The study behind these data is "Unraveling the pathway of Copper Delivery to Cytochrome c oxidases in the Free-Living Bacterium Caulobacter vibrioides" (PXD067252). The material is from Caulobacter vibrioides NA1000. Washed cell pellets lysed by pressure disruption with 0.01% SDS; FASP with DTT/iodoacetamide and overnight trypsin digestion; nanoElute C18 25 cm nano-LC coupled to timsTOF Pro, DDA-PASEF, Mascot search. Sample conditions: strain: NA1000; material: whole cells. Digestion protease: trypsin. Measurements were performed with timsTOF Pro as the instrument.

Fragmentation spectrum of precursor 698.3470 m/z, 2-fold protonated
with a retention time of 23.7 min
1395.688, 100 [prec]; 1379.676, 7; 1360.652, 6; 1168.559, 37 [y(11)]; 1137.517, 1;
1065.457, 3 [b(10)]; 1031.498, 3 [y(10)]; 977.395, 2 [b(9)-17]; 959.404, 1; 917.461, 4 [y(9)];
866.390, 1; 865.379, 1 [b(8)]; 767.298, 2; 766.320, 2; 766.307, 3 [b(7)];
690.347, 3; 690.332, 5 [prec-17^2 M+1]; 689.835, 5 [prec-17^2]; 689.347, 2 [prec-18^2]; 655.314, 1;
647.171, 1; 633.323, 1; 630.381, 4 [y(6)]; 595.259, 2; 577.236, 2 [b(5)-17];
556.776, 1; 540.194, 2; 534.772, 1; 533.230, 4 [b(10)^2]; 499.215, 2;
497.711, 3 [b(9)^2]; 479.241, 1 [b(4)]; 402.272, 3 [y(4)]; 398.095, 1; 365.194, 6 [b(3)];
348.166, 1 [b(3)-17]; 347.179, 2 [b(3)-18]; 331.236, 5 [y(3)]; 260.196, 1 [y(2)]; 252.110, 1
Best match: NLHNDGDVEAALK (0.99)
Modified residues: none | Chemical formula: C58H94N18O22 | Monoisotopic mass: 1394.6790 Da | Mass error: +0.3 ppm | Cleavages seen: 8 of 12 | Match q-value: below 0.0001 | Protein match: Membrane-bound aldehyde dehydrogenase, large subunit (CCNA_02352, A0A0H3CA84) | Species: Caulobacter vibrioides | Observed mass: 1394.679 Da | Residues whose order the peaks leave open: N1-L2, D5-D7, L12-K13